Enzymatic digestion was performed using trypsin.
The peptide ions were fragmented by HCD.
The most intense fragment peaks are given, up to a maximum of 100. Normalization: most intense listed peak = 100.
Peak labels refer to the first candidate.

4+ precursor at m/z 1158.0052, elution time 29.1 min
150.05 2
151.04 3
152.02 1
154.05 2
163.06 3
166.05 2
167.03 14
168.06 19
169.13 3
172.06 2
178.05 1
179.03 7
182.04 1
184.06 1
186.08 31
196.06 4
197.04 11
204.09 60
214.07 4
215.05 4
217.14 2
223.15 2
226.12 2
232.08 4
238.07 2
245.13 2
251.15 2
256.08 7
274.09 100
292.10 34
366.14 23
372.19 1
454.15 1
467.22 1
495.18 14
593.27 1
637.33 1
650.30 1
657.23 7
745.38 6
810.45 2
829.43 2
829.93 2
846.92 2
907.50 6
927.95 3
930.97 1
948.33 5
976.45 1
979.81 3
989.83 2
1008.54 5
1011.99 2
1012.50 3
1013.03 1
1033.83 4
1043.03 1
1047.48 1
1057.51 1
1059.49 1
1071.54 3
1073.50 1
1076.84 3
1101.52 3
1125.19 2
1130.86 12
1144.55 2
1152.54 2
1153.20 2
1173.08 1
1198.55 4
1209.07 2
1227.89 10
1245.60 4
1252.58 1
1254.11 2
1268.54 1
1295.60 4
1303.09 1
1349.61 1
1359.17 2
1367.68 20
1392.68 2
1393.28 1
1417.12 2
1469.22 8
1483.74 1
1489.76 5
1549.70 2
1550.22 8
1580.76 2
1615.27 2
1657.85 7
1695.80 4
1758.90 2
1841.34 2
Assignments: -
Suggested sequence: no peptide assigned